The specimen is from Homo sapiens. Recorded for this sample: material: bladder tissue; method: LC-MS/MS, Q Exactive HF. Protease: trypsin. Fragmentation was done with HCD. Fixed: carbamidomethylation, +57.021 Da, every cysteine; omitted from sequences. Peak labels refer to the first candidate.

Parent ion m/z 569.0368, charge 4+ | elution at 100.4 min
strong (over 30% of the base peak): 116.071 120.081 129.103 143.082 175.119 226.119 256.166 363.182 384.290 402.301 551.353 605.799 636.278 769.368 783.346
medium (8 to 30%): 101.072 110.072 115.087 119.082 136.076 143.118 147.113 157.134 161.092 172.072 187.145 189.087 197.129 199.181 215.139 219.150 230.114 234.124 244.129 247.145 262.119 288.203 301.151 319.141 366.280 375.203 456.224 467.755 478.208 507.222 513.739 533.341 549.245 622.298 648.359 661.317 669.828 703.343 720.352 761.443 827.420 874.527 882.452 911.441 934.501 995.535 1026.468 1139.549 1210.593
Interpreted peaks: 175.12 -> y1+ | 363.18 -> y3+ | 478.21 -> y4+ | 549.25 -> y5+ | 636.28 -> y6+ | 783.35 -> y7+ | 911.44 -> y8+ | 456.22 -> y8++ | 1026.47 -> y9+ | 513.74 -> y9++ | 1139.55 -> y10+ | 1210.59 -> y11+ | 605.80 -> y11++ | 669.83 -> y12++ | 720.35 -> y13++ | 827.42 -> y15++ | 189.09 -> b2+ | 507.22 -> b5+ | 661.32 -> y12-NH3++ | 703.34 -> b7-H2O+ | 161.09 -> a2+ | 172.07 -> internal GN | 187.15 -> internal LT-CO | 197.13 -> internal LT-H2O | 215.14 -> internal LT | 230.11 -> internal TQ | 234.12 -> internal NF-CO | 244.13 -> internal DK | 262.12 -> internal NF | 301.15 -> internal TQA | 319.14 -> internal GNF | 375.20 -> internal NFL | 101.07 -> Imm-Q | 120.08 -> Imm-F
Proposed peptide: STGNFLTLTQAIDKFSADGMR
Estimated probability: 0.99
Other possibilities: none
Mods: none
Chemical formula: C98H157N27O33S
Matched intensity: 54%
Taxon: Homo sapiens
Observed mass: 2272.118 Da